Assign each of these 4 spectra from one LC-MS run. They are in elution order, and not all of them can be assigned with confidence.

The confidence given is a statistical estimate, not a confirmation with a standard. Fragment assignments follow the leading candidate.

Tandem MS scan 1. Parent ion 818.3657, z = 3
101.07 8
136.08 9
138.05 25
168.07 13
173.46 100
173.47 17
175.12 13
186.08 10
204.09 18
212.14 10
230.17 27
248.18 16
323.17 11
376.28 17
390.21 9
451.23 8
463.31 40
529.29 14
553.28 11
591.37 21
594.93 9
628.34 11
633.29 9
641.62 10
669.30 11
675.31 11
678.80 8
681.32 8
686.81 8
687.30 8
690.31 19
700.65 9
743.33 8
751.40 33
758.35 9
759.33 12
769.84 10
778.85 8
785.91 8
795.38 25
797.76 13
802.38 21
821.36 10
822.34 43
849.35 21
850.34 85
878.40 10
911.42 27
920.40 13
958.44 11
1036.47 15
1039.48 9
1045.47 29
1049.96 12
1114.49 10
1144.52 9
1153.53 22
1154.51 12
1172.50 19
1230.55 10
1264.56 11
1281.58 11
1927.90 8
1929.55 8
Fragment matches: 376.28 [y1], 463.31 [y2], 591.37 [y3], 751.40 [y4], 911.42 [y5], 1039.48 [y6], 1153.53 [y7], 1281.58 [y8], 802.38 [y11^2], 690.31 [b4], 850.34 [b5], 1172.50 [b8], 1264.56 [y8-17], 822.34 [a5], 323.17 [internal PPQ], 451.23 [internal PPQQ], 101.07 [imm Q], 230.17 [whole tag]
Potential peptides:
1) [TMT6plex]-GN[Deamidated]QC[Carbamidomethyl]C[Carbamidomethyl]PPQQNQC[Carbamidomethyl]C[Carbamidomethyl]QSK[TMT6plex] - 80%
2) [TMT6plex]-GNQ[Deamidated]C[Carbamidomethyl]C[Carbamidomethyl]PPQQNQC[Carbamidomethyl]C[Carbamidomethyl]QSK[TMT6plex] - 15%
The doubt is over which residue is modified.
Source protein: Sperm mitochondrial-associated cysteine-rich protein (SMCP, P49901)
Protein positions: 15-30
Observed mass: 2452.075 Da

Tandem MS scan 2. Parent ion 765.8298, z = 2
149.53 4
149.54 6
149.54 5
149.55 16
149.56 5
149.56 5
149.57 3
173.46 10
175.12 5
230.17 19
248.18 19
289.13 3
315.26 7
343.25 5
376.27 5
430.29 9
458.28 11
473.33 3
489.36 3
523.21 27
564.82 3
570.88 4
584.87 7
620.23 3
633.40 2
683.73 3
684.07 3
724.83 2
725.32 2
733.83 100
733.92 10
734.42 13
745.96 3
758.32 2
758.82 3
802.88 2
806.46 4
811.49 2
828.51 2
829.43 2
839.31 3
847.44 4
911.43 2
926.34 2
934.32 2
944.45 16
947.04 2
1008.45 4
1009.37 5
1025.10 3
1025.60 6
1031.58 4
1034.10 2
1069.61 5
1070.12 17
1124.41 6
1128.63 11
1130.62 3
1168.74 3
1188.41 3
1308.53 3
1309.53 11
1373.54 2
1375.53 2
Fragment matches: 175.12 [y1], 523.21 [y4], 839.31 [y7], 926.34 [y8], 1188.41 [y10], 343.25 [b1], 458.28 [b2], 1008.45 [b7], 289.13 [y2-17], 1124.41 [y10-64], 829.43 [b6-64], 944.45 [b7-64], 315.26 [a1], 430.29 [a2], 733.83 [precursor-64^2], 230.17 [whole tag]
Potential peptides:
1) [TMT6plex]-IDM[Oxidation]SSNN[Deamidated]GC[Carbamidomethyl]MR - 90%
Bonds covered: 6 of 10
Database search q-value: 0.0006
Source protein: Bifunctional glutamate/proline--tRNA ligase (EPRS1, P07814)
Protein positions: 342-352
Observed mass: 1529.645 Da

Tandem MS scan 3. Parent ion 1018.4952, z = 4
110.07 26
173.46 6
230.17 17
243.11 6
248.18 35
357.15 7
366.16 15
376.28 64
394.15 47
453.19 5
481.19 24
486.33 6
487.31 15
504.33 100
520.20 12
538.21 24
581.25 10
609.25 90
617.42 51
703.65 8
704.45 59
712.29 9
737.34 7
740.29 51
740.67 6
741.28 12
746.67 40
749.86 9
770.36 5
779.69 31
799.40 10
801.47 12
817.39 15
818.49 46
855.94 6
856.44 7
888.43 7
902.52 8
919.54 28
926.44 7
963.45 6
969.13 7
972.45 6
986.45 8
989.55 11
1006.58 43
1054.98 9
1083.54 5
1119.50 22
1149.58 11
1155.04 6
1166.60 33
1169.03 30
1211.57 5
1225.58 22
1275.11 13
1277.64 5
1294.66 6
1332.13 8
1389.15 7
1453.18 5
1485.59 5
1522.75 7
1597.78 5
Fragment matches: 376.28 [y1], 504.33 [y2], 617.42 [y3], 704.45 [y4], 818.49 [y5], 919.54 [y6], 1006.58 [y7], 1166.60 [y8], 1294.66 [y9], 1522.75 [y11], 986.45 [b16^2], 1054.98 [b17^2], 703.65 [b17^3], 1119.50 [b18^2], 746.67 [b18^3], 1169.03 [b19^2], 779.69 [b19^3], 1225.58 [b20^2], 817.39 [b20^3], 1275.11 [b21^2], 1332.13 [b22^2], 888.43 [b22^3], 1389.15 [b23^2], 926.44 [b23^3], 1453.18 [b24^2], 969.13 [b24^3], 486.33 [y2-18], 487.31 [y2-17], 801.47 [y5-17], 902.52 [y6-17], 989.55 [y7-17], 1149.58 [y8-17], 1277.64 [y9-17], 243.11 [internal QN], 357.15 [internal NNQ], 110.07 [imm H], 230.17 [whole tag]
Potential peptides:
1) [TMT6plex]-C[Carbamidomethyl]IHSGAMPQNYQ[Ammonia-loss]DSLGHEVIVNNQC[Carbamidomethyl]STNSLQK[TMT6plex] - 35%
2) [TMT6plex]-C[Carbamidomethyl]IHSGAMPQN[Ammonia-loss]YQDSLGHEVIVNNQC[Carbamidomethyl]STNSLQK[TMT6plex] - 20%
3) [TMT6plex]-C[Carbamidomethyl]IHSGAMPQ[Ammonia-loss]NYQDSLGHEVIVNNQC[Carbamidomethyl]STNSLQK[TMT6plex] - 15%
The doubt is over which residue is modified.
Observed mass: 4069.952 Da

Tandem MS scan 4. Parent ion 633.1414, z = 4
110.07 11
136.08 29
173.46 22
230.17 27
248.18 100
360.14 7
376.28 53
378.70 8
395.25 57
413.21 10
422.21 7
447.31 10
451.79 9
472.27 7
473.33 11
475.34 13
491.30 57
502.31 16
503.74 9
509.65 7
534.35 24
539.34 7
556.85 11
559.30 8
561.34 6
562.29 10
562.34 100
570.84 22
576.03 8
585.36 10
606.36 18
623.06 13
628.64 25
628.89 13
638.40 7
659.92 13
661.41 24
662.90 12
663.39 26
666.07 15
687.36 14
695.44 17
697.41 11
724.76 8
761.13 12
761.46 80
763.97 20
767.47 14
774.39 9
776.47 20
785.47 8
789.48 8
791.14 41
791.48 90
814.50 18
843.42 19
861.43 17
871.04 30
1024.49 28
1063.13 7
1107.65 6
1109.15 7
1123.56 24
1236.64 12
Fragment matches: no ion series assigned
Potential peptides: no reliable match
Observed mass: 2528.536 Da

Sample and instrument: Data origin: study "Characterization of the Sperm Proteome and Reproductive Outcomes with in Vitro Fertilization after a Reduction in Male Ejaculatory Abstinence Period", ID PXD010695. The sample under study is from Homo sapiens. Recorded for this sample: material: sperm from semen; clinical group: normal. Digested with trypsin. Instrument: Orbitrap Fusion (fragmentation by HCD).